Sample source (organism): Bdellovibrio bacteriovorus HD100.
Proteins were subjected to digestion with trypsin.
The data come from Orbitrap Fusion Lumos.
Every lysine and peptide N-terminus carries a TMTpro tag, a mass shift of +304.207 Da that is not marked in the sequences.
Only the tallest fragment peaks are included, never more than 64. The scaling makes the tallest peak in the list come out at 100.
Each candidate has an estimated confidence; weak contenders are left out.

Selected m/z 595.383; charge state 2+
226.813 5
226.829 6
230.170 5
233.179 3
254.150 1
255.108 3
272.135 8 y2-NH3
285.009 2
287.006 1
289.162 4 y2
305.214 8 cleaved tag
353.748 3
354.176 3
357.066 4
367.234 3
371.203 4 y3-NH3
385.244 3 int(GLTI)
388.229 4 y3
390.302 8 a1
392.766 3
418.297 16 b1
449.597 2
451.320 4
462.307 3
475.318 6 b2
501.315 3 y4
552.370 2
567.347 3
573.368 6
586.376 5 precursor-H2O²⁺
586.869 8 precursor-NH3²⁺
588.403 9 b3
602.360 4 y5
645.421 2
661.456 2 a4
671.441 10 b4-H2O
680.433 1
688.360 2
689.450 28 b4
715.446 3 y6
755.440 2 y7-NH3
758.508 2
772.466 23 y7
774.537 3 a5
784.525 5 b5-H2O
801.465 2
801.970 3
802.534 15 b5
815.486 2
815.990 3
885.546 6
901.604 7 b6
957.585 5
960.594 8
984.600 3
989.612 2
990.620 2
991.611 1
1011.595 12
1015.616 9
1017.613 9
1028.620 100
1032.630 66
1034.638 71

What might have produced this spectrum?
  IGLTIVNR, 0.99

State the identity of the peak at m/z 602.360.
That peak, m/z 602.360, is y5: the last 5 residues (TIVNR), charge 1+.

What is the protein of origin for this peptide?
Type II secretion system protein GspN (Bd1583, Q6MMP3), residues 248 to 255.

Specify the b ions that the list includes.
b1, b2, b3, b4, b5 and b6.

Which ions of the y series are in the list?
y2, y3, y4, y5, y6 and y7.